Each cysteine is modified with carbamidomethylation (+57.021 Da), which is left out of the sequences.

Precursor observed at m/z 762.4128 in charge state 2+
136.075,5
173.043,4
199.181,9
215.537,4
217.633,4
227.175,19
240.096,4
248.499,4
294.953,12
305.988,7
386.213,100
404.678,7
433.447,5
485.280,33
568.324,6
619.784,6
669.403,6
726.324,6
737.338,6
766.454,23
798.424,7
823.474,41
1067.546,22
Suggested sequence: LLTQDEGPALVPGGR picked at isotope +1
Confidence in the match: 0.90
Formula: C66H111N19O22
Protein match: Iron-sulfur cluster assembly factor IBA57, mitochondrial (IBA57, Q5T440)
Organism: Homo sapiens
Order taken from the database: T3-Q4, D5-E6, A9-L10, P12-R15
Peaks accounted for:
- a2, 199.181
- b2, 227.175
- y4, 386.213
- y5, 485.280
- y7, 669.403
- y8, 766.454
- y9, 823.474
- y11, 1067.546

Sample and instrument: Origin (species): Homo sapiens. Enzyme used for proteolysis: trypsin. For these spectra the fragmentation method was HCD.